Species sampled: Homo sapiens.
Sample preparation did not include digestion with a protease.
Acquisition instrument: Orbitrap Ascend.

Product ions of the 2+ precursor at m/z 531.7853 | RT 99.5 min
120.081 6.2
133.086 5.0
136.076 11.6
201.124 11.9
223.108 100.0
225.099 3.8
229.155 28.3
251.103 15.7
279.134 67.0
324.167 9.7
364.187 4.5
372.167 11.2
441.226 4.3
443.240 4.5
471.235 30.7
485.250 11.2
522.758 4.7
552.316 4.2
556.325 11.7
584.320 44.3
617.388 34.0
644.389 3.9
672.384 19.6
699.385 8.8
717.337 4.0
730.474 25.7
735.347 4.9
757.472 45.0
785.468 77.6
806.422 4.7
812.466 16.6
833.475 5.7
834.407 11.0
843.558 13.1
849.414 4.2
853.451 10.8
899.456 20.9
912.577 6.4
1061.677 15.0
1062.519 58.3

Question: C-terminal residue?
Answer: L/I, leucine or isoleucine.

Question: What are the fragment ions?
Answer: 223.108: a2, 471.235: internal FSHV, 229.155: y2, 812.466: y7, 251.103: b2, 136.076: immonium Y, 485.250: internal LFSH, 372.167: internal FSH, 324.167: internal SHV, 699.385: y6, 120.081: immonium F, 735.347: b6, 364.187: b3, 552.316: y5, 717.337: b6-H2O

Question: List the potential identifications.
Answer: SYLFSHVPL (near certain, 99%)